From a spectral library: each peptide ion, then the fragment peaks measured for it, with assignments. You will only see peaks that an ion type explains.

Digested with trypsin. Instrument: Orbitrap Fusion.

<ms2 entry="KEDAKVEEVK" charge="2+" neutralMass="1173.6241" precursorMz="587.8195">
<masses>129.101 130.085 147.112 240.134 246.180 373.172 514.759 523.768 572.306 578.822 579.303 731.429 802.461 917.489 929.459 1028.513 1046.524</masses>
<heights>97 20 47 28 100 20 24 20 17 19 99 17 29 48 42 40 63</heights>
<ion>"y1-18" "y1-17" "y1" "b2-18" "y2" "b3" "b9^2+" "y9^2+" "b5" "parent-18^2+" "parent-17^2+" "y6" "y7" "y8" "b8" "b9" "y9"</ion>
</ms2>
Match confidence: 0.99

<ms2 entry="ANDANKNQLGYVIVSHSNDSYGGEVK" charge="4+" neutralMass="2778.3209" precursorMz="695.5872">
<masses>186.086 246.180 301.114 320.159 420.184 428.699 489.265 596.765 640.281 652.325 689.815 728.333 739.362 746.357 795.891 803.403 856.391 865.420 877.429 905.933 962.475 968.436 1026.501 1055.465 1083.521 1192.531 1279.553 1378.620</masses>
<heights>13 11 15 11 11 20 12 14 23 8 31 8 13 65 48 9 32 18 26 100 17 11 14 28 8 15 30 15</heights>
<ion>"b2" "y2" "b3" "GYV internal" "b8-17^2+" "b8^2+" "y5" "y11^2+" "y12^2+" "y6" "y13^2+" "b7" "y7" "y14^2+" "y15^2+" "y22^3+" "b8" "y24^3+" "y16^2+" "y17^2+" "y18^2+" "y9" "b10" "y10" "y20^2+" "y11" "y12" "y13"</ion>
</ms2>
Match confidence: 0.99

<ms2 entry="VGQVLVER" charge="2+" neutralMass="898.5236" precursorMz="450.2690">
<masses>101.071 102.054 129.102 157.097 175.118 185.165 186.087 200.139 213.159 228.133 257.160 258.660 285.155 304.161 356.229 363.219 384.225 403.230 516.314 615.382 726.413 743.440 783.436 800.462</masses>
<heights>28 5 47 19 31 6 18 20 5 7 8 6 55 22 7 49 7 40 100 88 9 19 16 69</heights>
<ion>"immonium Q" "immonium E" "a2" "b2" "y1" "VL-28 internal" "GQ internal" "QV-28 internal" "VL internal" "QV internal" "a3" "y4^2+" "b3" "y2" "a4" "y6-18^2+" "b4" "y3" "y4" "y5" "y6-17" "y6" "y7-17" "y7"</ion>
</ms2>
Match confidence: 0.99

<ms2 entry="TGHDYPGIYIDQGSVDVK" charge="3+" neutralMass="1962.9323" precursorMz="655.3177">
<masses>171.112 187.108 201.123 229.118 244.094 246.182 249.160 277.155 357.176 359.155 361.209 392.182 411.162 421.197 460.275 502.727 547.311 574.226 604.331 659.344 714.373 715.360 728.301 732.389 813.388 823.373 829.399 841.384 847.415 943.475 960.498 976.449 986.431 1004.446 1117.522 1123.562</masses>
<heights>3 3 5 6 4 19 20 9 3 4 13 7 9 13 4 13 8 34 42 4 5 19 41 20 16 8 7 94 100 4 34 7 4 59 5 17</heights>
<ion>"GI internal" "SV internal" "ID-28 internal" "ID internal" "DQ internal" "y2" "IY-28 internal" "IY internal" "IDQ internal" "GSVD internal" "y3" "YID internal" "b4" "b8^2+" "y4" "b9^2+" "y5" "b5" "y6" "PGIYID internal" "y7-18" "y7-17" "b7" "y7" "a8" "b8-18" "y8-18" "b8" "y8" "y9-17" "y9" "a9" "b9-18" "b9" "b10" "y10"</ion>
</ms2>
Match confidence: 0.99